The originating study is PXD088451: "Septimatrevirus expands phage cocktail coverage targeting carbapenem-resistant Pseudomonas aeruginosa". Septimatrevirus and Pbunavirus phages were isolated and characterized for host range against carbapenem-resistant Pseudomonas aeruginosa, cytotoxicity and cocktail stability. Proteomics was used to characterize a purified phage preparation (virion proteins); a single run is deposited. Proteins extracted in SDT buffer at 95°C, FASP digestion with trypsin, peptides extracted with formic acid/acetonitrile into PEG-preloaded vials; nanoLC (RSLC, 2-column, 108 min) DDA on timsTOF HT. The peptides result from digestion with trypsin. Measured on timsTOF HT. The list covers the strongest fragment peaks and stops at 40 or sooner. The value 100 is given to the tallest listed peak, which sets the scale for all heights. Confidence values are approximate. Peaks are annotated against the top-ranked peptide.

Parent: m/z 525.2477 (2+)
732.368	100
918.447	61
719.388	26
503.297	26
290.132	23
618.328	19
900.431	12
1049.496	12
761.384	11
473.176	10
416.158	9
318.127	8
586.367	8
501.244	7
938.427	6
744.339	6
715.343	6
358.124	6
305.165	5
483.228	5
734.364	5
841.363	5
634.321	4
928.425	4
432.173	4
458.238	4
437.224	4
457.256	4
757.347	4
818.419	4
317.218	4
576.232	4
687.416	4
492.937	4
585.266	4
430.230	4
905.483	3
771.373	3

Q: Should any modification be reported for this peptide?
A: None.

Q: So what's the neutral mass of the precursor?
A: The value is 1048.481 Da, the product of (m/z − 1.00728) and 2.

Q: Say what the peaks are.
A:
m/z 317.218: y3 +GLK
m/z 503.297: y4 +W
m/z 618.328: y5 +D
m/z 732.368: y6 +N
m/z 918.447: y7 +W
m/z 318.127: b2 +MW
m/z 432.173: b3 +N
m/z 715.343: y6-NH3
m/z 900.431: y7-H2O
m/z 290.132: a2
m/z 416.158: internal-WND
m/z 473.176: internal-NDWG

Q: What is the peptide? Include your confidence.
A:
  MWNDWGLK: secure, 99%

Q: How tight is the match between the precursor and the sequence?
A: Compared with the calculated m/z (525.2473), the error amounts to +0.8 ppm.